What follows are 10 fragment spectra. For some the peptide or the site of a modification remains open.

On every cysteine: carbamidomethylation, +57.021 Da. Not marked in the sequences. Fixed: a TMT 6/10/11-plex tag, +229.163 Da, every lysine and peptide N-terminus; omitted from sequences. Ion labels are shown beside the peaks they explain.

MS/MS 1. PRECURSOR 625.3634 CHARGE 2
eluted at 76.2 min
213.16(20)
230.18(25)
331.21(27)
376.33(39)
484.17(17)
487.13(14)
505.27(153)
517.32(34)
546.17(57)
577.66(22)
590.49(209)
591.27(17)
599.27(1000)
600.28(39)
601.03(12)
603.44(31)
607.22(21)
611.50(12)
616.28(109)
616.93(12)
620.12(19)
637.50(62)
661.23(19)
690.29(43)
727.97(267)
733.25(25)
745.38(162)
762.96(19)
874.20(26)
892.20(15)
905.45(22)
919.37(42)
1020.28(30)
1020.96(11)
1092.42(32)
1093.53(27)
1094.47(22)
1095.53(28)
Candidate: unknown

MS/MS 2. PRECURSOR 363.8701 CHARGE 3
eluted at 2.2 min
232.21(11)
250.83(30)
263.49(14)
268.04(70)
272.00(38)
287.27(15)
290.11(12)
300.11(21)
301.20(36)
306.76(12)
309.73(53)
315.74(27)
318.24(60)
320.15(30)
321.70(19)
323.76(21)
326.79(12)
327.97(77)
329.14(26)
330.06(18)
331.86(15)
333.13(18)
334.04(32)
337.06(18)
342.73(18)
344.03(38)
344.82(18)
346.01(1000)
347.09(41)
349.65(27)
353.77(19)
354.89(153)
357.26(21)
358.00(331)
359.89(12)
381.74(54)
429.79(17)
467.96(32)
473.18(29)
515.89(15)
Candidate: no peptide assigned

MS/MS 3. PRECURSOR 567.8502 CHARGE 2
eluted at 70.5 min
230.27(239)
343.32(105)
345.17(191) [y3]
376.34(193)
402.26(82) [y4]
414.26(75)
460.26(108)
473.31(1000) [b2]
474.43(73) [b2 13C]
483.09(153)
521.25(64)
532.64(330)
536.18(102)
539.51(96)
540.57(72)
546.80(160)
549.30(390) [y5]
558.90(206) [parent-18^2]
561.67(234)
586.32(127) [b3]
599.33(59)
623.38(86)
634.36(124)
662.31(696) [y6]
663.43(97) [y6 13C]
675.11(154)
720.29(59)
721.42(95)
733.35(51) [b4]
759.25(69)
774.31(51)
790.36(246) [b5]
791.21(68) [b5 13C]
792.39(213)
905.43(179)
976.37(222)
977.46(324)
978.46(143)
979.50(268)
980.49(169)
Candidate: RSLFGGLR [0.30]

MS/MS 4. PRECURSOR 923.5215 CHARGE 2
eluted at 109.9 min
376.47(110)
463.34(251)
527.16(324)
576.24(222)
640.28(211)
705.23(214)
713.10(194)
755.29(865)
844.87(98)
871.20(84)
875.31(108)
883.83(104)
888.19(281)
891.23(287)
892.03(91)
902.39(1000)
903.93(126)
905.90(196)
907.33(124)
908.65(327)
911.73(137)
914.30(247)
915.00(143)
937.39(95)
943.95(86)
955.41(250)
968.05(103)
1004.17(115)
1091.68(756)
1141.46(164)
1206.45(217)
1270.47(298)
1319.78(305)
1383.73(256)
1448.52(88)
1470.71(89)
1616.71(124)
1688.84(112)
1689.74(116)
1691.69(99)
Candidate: not identified

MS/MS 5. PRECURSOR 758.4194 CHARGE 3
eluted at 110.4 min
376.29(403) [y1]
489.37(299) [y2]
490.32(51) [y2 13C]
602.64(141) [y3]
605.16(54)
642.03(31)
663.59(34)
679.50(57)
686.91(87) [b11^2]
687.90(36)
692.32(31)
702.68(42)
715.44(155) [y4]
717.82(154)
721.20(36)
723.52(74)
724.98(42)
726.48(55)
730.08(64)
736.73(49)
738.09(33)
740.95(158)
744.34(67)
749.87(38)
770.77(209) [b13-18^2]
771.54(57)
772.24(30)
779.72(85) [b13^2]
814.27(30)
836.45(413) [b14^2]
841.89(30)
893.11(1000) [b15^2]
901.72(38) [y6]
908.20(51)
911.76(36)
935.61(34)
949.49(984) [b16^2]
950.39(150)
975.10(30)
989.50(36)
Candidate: NEDAASASYAYSVLILK [0.99]
Formula: C97[13C]8H167N21[15N]2O32
Calculated monoisotopic mass: 2272.2357 Da
Error: +0.3 ppm
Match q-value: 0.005

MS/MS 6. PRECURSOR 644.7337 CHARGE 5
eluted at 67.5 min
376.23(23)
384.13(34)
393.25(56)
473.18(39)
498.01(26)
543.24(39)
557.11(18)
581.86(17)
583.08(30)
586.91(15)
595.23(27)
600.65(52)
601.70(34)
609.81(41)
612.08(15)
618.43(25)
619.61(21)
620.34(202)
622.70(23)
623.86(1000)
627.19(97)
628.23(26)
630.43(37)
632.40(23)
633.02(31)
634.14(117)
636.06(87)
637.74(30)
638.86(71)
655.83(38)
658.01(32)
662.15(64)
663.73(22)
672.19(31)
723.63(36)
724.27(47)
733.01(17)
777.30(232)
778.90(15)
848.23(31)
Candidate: unassigned

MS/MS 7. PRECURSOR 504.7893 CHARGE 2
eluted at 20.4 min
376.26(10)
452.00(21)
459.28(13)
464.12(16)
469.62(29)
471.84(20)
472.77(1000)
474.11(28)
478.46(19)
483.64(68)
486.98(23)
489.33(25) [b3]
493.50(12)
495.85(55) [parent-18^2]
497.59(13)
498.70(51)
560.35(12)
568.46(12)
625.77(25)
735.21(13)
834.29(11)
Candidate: ATSVM(+15.99)VR [0.50]; M(+15.99)SASLVR [0.20]

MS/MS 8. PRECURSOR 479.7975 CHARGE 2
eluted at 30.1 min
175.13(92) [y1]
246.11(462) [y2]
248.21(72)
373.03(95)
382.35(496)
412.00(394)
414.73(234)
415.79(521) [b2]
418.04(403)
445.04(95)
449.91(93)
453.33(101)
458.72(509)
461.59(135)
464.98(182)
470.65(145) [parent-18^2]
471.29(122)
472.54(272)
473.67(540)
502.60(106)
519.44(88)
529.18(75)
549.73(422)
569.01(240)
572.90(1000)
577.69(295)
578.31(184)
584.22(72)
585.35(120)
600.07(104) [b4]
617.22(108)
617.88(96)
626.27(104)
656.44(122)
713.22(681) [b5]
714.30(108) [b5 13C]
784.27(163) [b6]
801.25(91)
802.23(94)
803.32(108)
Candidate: ADAILAR [0.50]

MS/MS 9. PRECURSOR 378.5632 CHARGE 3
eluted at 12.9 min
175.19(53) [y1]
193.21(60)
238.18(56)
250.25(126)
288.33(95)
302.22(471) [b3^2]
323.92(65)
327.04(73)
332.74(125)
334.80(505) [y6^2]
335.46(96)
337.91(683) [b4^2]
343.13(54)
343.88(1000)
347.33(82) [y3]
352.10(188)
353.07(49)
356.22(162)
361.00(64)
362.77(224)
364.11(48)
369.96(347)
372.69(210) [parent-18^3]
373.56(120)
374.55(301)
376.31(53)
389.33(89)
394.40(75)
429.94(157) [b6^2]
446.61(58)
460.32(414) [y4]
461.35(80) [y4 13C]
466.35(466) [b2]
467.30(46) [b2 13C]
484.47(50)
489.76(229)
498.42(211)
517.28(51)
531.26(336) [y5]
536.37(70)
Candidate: VHHALATR [0.85]
Formula: C47[13C]4H85N16[15N]O12
Calculated monoisotopic mass: 1132.6668 Da
Error: +0.8 ppm
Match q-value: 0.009

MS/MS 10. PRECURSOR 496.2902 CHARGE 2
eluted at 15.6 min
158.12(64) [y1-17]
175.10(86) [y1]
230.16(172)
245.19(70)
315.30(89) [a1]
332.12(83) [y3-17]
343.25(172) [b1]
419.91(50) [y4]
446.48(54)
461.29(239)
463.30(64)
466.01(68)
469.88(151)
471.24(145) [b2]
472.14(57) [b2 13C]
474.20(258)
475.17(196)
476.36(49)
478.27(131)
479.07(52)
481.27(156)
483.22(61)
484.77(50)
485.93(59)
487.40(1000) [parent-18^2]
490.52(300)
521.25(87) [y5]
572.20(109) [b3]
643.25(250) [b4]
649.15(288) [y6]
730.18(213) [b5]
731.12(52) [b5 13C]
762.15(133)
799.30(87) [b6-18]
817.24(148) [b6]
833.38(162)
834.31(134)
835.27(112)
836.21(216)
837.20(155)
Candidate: LQTASSR [0.85]
Formula: C38[13C]4H75N12[15N]O14
Calculated monoisotopic mass: 990.5661 Da
Error: -0.3 ppm
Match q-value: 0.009

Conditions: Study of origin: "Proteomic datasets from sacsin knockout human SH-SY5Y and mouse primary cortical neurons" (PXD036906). Source organism: Mus musculus. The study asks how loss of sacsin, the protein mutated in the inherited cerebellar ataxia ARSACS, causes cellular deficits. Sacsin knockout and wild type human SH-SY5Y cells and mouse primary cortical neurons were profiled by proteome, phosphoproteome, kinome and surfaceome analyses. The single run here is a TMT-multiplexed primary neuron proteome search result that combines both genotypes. The protein sample was treated with trypsin for digestion. Which fragmentation method? CID. MS2 resolution: low (0.5 m/z tolerance).